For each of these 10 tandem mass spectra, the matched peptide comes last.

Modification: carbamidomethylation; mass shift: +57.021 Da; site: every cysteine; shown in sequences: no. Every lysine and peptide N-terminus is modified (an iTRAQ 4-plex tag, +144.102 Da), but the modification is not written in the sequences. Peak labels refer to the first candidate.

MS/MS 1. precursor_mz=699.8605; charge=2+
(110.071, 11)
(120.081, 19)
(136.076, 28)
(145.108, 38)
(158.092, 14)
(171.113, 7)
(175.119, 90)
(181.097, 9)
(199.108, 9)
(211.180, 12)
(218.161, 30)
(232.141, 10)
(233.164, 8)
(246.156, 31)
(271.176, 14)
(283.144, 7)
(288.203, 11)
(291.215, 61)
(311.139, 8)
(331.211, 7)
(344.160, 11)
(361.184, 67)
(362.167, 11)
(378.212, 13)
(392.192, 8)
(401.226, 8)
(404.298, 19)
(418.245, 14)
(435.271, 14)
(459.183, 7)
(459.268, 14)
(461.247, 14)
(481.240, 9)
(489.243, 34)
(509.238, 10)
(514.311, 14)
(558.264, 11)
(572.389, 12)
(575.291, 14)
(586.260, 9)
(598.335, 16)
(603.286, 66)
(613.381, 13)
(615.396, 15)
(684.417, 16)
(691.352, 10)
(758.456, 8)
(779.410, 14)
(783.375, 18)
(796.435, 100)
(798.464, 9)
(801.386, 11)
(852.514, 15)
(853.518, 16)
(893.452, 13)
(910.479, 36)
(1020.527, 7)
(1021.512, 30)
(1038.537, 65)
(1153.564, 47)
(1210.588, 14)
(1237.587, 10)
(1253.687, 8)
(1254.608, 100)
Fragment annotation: 175.119 is y1 +R, 288.203 is y2 +L, 435.271 is y3 +F, 598.335 is y4 +Y, 796.435 is y6 +PT, 910.479 is y7 +N, 1038.537 is y8 +Q, 1153.564 is y9 +D, 246.156 is b1 +T, 361.184 is b2 +D, 489.243 is b3 +Q, 603.286 is b4 +N, 801.386 is b6 +PT, 158.092 is y1-17, 271.176 is y2-17, 418.245 is y3-17, 779.410 is y6-17, 893.452 is y7-17, 1020.527 is y8-18, 1021.512 is y8-17, 586.260 is b4-17, 783.375 is b6-18, 218.161 is a1, 461.247 is a3, 575.291 is a4, 691.352 is precursor-17^2, 171.113 is internal PT-28, 181.097 is internal PT-18, 199.108 is internal PT, 283.144 is internal YF-28, 311.139 is internal YF, 509.238 is internal PTYF, 120.081 is imm F, 136.076 is imm Y, 145.108 is tag ion
Interpretation: TDQNPTYFLR
ID confidence: 99%
Share of listed intensity explained: 66% | Species: Mus musculus

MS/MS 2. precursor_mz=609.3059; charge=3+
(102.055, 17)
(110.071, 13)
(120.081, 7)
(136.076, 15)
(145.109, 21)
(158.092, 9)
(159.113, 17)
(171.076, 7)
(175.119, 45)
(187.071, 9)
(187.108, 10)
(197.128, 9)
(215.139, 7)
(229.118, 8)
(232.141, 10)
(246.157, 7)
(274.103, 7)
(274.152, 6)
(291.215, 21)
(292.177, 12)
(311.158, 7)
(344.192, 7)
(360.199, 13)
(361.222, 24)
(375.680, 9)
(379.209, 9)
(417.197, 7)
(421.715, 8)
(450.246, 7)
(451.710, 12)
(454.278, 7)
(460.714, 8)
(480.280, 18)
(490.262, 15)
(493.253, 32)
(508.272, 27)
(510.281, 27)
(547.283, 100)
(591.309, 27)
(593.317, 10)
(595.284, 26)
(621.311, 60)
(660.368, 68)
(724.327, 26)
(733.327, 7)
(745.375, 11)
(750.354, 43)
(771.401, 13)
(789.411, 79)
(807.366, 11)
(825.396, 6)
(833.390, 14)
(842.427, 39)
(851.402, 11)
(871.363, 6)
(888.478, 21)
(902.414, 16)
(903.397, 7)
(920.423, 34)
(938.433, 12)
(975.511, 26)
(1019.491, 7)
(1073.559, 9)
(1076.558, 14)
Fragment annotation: 175.119 is y1 +R, 361.222 is y3 +SV, 490.262 is y4 +E, 547.283 is y5 +G, 660.368 is y6 +I, 789.411 is y7 +E, 888.478 is y8 +V, 975.511 is y9 +S, 1076.558 is y10 +T, 292.177 is b1 +F, 379.209 is b2 +S, 493.253 is b3 +N, 621.311 is b4 +Q, 750.354 is b5 +E, 851.402 is b6 +T, 938.433 is b7 +S, 158.092 is y1-17, 344.192 is y3-17, 771.401 is y7-18, 733.327 is b5-17, 833.390 is b6-18, 920.423 is b7-18, 1019.491 is b8-18, 593.317 is a4, 159.113 is internal SV-28, 187.071 is internal GE, 187.108 is internal SV, 229.118 is internal VE, 274.103 is internal GES, 417.197 is internal ETSV, 102.055 is imm E, 120.081 is imm F, 145.109 is tag ion
Interpretation: FSNQETSVEIGESVR
ID confidence: 99%
Share of listed intensity explained: 65% | Species: Mus musculus

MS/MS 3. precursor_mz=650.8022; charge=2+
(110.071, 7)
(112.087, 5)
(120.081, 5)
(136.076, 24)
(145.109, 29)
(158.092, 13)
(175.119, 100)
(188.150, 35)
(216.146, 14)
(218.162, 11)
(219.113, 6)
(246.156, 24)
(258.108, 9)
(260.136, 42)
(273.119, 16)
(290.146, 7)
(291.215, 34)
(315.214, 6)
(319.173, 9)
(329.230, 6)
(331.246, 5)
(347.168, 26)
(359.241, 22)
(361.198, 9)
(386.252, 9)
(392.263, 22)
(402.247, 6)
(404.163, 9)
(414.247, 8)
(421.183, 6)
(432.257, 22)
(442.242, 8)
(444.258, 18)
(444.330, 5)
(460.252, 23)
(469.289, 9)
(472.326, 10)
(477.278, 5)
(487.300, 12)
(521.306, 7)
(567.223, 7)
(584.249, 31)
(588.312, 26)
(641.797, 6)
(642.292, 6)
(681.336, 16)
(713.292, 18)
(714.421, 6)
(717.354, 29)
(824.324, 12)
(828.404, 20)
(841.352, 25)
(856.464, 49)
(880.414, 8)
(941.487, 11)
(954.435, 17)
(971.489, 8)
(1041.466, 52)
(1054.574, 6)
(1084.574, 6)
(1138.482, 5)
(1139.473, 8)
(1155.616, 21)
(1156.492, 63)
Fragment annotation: 175.119 is y1 +R, 290.146 is y2 +D, 421.183 is y3 +M, 584.249 is y4 +Y, 713.292 is y5 +E, 841.352 is y6 +Q, 954.435 is y7 +L, 1041.466 is y8 +S, 260.136 is b1 +D, 347.168 is b2 +S, 460.252 is b3 +L, 588.312 is b4 +Q, 717.354 is b5 +E, 880.414 is b6 +Y, 158.092 is y1-17, 273.119 is y2-17, 404.163 is y3-17, 567.223 is y4-17, 824.324 is y6-17, 442.242 is b3-18, 319.173 is a2, 432.257 is a3, 641.797 is precursor-18^2, 642.292 is precursor-17^2, 258.108 is internal QE, 112.087 is imm R-17, 136.076 is imm Y, 145.109 is tag ion
Interpretation: DSLQEYMDR
ID confidence: 99%
Share of listed intensity explained: 53% | Species: Mus musculus

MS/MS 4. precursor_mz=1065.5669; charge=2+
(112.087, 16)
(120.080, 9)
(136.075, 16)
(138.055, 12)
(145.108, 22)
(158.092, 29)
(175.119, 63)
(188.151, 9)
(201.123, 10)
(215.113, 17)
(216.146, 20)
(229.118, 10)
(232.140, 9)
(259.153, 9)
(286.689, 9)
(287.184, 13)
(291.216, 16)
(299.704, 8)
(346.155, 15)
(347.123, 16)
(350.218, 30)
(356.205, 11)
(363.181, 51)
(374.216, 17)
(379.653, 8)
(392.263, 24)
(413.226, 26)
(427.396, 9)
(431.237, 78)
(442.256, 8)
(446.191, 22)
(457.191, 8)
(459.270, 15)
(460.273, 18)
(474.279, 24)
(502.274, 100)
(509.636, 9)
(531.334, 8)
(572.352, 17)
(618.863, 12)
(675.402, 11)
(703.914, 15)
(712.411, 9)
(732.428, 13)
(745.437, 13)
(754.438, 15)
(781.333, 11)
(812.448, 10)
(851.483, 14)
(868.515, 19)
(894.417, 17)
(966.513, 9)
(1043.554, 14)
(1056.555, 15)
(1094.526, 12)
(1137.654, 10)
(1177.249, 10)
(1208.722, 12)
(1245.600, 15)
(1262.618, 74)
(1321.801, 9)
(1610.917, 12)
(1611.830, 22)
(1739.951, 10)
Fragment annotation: 175.119 is y1 +R, 232.140 is y2 +G, 363.181 is y3 +M, 781.333 is y7, 894.417 is y8 +L, 1094.526 is y10 +TV, 1262.618 is y12 +PA, 216.146 is b1 +A, 287.184 is b2 +A, 374.216 is b3 +S, 431.237 is b4 +G, 502.274 is b5 +A, 712.411 is b7 +PL, 868.515 is b8 +R, 1137.654 is b11 +PAT, 618.863 is b12^2 +V, 675.402 is b13^2 +L, 703.914 is b14^2 +G, 754.438 is b15^2 +T, 158.092 is y1-17, 215.113 is y2-17, 346.155 is y3-17, 1245.600 is y12-17, 1611.830 is y15-17, 356.205 is b3-18, 413.226 is b4-18, 851.483 is b8-17, 745.437 is b15-18^2, 188.151 is a1, 474.279 is a5, 1056.555 is precursor-18^2, 201.123 is internal TV, 112.087 is imm R-17, 145.108 is tag ion
Interpretation: AASGAPLRPATVLGTMEMGR
ID confidence: 99%
Share of listed intensity explained: 68% | Species: Mus musculus

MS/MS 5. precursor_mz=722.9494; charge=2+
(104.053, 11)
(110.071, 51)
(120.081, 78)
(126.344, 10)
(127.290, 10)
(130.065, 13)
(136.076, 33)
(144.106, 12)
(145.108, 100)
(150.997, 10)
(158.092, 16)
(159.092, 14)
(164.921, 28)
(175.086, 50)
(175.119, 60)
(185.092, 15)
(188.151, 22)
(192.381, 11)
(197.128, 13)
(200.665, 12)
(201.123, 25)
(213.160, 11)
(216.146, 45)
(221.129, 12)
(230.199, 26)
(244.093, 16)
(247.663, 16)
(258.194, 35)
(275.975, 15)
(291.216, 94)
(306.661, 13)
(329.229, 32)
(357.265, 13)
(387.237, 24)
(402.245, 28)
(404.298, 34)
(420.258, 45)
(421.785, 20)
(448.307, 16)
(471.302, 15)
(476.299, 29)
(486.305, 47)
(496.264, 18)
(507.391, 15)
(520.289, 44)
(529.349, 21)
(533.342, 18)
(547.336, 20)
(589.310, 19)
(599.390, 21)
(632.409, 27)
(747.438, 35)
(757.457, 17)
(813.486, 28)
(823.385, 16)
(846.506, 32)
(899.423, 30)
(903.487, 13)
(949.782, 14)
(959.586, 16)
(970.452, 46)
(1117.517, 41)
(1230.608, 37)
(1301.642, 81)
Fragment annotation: 291.216 is y1 +K, 420.258 is y2 +E, 533.342 is y3 +L, 632.409 is y4 +V, 747.438 is y5 +D, 846.506 is y6 +V, 959.586 is y7 +L, 258.194 is b1 +I, 387.237 is b2 +E, 486.305 is b3 +V, 599.390 is b4 +L, 813.486 is b6 +VD, 402.245 is y2-18, 230.199 is a1, 145.108 is tag ion
Interpretation: IEVLVDVLEK
ID confidence: 99%
Share of listed intensity explained: 32% | Species: Mus musculus

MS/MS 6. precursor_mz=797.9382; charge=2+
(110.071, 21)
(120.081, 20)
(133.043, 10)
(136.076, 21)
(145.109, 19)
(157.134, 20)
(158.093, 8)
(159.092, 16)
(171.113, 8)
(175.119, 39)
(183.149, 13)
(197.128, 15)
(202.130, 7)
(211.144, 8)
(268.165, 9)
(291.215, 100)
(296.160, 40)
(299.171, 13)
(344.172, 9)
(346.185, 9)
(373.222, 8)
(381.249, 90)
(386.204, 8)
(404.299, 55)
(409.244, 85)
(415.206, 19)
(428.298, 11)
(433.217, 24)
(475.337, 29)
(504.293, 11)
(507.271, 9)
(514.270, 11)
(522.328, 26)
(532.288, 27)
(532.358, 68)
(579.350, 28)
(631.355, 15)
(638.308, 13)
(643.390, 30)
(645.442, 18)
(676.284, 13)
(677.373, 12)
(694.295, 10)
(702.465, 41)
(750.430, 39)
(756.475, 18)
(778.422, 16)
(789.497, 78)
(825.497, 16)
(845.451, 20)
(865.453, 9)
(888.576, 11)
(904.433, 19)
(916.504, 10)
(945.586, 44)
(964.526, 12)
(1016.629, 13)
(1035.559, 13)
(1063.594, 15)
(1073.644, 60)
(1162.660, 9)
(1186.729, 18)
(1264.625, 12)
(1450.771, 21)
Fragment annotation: 175.119 is y1 +R, 750.430 is y5, 865.453 is y6 +D, 964.526 is y7 +V, 1063.594 is y8 +V, 1162.660 is y9 +V, 202.130 is b1 +G, 346.185 is b3 +SG, 433.217 is b4 +S, 532.288 is b5 +V, 631.355 is b6 +V, 845.451 is b8 +VD, 158.093 is y1-17, 344.172 is y2-17, 415.206 is b4-18, 514.270 is b5-18, 504.293 is a5, 136.076 is imm Y, 159.092 is imm W, 145.109 is tag ion
Interpretation: GSGSVVVDLLYWR
ID confidence: 99%
Share of listed intensity explained: 22% | Species: Mus musculus

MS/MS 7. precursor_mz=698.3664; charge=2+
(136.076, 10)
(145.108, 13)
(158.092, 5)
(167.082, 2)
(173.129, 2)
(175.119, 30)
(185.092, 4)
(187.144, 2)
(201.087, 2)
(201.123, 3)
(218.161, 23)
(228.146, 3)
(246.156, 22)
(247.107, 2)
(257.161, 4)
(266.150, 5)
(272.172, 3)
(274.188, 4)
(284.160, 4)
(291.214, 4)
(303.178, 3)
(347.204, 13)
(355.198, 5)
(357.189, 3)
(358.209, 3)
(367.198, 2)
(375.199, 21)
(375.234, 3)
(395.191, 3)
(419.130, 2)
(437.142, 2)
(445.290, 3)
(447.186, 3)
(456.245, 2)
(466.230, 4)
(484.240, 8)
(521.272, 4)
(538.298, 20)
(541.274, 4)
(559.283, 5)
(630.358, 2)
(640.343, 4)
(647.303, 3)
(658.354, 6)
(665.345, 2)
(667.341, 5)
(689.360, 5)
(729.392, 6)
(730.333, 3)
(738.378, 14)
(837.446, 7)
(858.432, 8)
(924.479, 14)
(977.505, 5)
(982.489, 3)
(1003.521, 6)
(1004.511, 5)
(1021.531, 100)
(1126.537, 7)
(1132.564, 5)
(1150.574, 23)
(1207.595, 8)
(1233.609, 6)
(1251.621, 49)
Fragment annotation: 175.119 is y1 +R, 274.188 is y2 +V, 375.234 is y3 +T, 538.298 is y4 +Y, 667.341 is y5 +E, 738.378 is y6 +A, 837.446 is y7 +V, 924.479 is y8 +S, 1021.531 is y9 +P, 1150.574 is y10 +E, 246.156 is b1 +T, 375.199 is b2 +E, 559.283 is b4 +PS, 658.354 is b5 +V, 729.392 is b6 +A, 858.432 is b7 +E, 158.092 is y1-17, 257.161 is y2-17, 358.209 is y3-17, 521.272 is y4-17, 1003.521 is y9-18, 1004.511 is y9-17, 1132.564 is y10-18, 357.189 is b2-18, 541.274 is b4-18, 640.343 is b5-18, 218.161 is a1, 347.204 is a2, 630.358 is a5, 689.360 is precursor-18^2, 167.082 is internal PS-18, 173.129 is internal TV-28, 185.092 is internal PS, 201.087 is internal AE, 201.123 is internal TV, 266.150 is internal PSV-18, 284.160 is internal PSV, 355.198 is internal PSVA, 484.240 is internal PSVAE, 647.303 is internal PSVAEY, 136.076 is imm Y, 145.108 is tag ion
Interpretation: TEPSVAEYTVR
ID confidence: 99%
Share of listed intensity explained: 78% | Species: Mus musculus

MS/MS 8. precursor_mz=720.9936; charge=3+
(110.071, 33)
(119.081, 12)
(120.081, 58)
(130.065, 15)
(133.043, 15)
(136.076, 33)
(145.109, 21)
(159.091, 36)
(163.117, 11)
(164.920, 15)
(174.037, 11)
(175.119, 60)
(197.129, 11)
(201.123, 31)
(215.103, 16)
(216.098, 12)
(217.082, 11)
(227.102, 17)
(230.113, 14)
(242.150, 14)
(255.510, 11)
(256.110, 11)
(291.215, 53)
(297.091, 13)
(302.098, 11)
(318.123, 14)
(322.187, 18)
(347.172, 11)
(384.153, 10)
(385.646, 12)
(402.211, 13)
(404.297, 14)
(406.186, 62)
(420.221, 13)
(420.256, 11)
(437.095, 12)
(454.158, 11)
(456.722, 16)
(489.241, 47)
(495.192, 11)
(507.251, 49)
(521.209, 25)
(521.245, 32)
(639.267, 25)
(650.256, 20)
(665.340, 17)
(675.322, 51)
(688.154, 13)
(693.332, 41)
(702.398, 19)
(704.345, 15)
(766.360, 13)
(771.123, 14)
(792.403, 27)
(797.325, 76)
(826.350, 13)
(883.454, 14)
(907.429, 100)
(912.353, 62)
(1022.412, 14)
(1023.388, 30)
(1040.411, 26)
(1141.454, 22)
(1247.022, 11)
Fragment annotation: 175.119 is y1 +R, 406.186 is y3 +AC, 521.209 is y4 +D, 650.256 is y5 +E, 797.325 is y6 +F, 912.353 is y7 +D, 1040.411 is y8 +Q, 1141.454 is y9 +T, 420.221 is b3 +SST, 507.251 is b4 +S, 693.332 is b5 +W, 792.403 is b6 +V, 907.429 is b7 +D, 318.123 is y2-17, 1023.388 is y8-17, 402.211 is b3-18, 489.241 is b4-18, 675.322 is b5-18, 665.340 is a5, 215.103 is internal VD, 230.113 is internal TQ, 120.081 is imm F, 133.043 is imm C(cam), 159.091 is imm W, 145.109 is tag ion
Interpretation: SSTSWVDITQDFEDACR
ID confidence: 99%
Share of listed intensity explained: 59%

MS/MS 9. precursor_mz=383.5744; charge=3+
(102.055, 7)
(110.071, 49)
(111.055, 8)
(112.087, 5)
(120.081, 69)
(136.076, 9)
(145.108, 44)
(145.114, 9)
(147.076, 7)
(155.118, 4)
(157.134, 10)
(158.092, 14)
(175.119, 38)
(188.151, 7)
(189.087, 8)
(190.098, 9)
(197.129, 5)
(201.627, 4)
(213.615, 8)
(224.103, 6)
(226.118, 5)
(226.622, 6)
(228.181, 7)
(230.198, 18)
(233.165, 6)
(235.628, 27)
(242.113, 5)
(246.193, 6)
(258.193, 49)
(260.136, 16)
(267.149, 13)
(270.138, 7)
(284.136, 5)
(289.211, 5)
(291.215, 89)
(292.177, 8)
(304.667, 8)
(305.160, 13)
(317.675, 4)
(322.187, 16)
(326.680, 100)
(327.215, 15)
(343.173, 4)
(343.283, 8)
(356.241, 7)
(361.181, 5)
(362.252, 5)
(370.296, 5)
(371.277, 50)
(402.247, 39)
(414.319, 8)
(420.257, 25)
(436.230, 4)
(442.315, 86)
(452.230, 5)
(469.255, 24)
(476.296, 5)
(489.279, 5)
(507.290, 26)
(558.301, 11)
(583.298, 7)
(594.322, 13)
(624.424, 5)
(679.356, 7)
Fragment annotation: 291.215 is y1 +K, 420.257 is y2 +E, 507.290 is y3 +S, 594.322 is y4 +S, 258.193 is b1 +L, 371.277 is b2 +I, 442.315 is b3 +A, 402.247 is y2-18, 201.627 is y2-18^2, 489.279 is y3-18, 624.424 is b5-18, 230.198 is a1, 343.283 is a2, 414.319 is a3, 102.055 is imm E, 145.108 is tag ion
Interpretation: LIALSSEK
ID confidence: 98%
Share of listed intensity explained: 43%

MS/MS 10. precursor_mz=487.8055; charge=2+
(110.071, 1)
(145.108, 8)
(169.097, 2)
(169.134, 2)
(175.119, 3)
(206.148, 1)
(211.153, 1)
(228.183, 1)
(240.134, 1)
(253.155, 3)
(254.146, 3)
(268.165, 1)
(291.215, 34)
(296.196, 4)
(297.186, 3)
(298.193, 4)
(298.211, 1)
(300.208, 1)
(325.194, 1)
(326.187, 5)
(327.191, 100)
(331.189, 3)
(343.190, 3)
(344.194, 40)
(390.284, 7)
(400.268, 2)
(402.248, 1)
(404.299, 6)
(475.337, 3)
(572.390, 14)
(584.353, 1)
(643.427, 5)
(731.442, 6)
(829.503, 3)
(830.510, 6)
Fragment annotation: 175.119 is y1 +R, 731.442 is y7, 402.248 is b3 +VSA, 584.353 is b5-18, 145.108 is tag ion
Interpretation: VSALSVVR
ID confidence: 90%
Share of listed intensity explained: 7% | Species: Mus musculus

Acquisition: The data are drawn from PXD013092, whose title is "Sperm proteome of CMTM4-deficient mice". Sampled organism(s): Mus musculus. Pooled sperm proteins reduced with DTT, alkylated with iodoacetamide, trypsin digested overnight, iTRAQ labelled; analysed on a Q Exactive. Sample details: material: sperm; itraq mix: Cmtm4 knockout and wild type. The protease here was trypsin. The mass spectrometer used for acquisition was Q Exactive.